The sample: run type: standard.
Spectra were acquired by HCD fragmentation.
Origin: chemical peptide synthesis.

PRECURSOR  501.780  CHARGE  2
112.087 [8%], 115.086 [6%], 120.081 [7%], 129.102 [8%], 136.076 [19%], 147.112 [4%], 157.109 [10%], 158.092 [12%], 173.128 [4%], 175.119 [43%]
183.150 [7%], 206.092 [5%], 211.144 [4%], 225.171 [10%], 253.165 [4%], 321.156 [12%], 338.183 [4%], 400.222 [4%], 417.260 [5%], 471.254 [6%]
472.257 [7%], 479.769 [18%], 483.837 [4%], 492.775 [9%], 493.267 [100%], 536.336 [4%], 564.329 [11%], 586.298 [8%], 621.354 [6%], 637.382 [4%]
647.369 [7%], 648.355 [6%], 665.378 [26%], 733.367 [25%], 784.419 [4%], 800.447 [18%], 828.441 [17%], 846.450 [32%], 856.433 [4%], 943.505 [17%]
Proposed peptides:
1. RLFFTYR - 99%
Calculated mass: 1001.5447 Da; Bond coverage: 6 of 6; Observed mass: 1001.545 Da; Order taken from the database: none
Marked peaks: y1 at 175.119, y2 at 338.183, y4 at 586.298, y5 at 733.367, y6 at 846.450, b3 at 417.260, b4 at 564.329, b5 at 665.378, b6 at 828.441, y1-H2O at 157.109, y1-NH3 at 158.092, y2-NH3 at 321.156, b2-NH3 at 253.165, b5-H2O at 647.369, b5-NH3 at 648.355, a4 at 536.336, a5 at 637.382, a6 at 800.447, precursor-H2O²⁺ at 492.775, precursor-NH3²⁺ at 493.267, R-NH3 immonium at 112.087, F immonium at 120.081, Y immonium at 136.076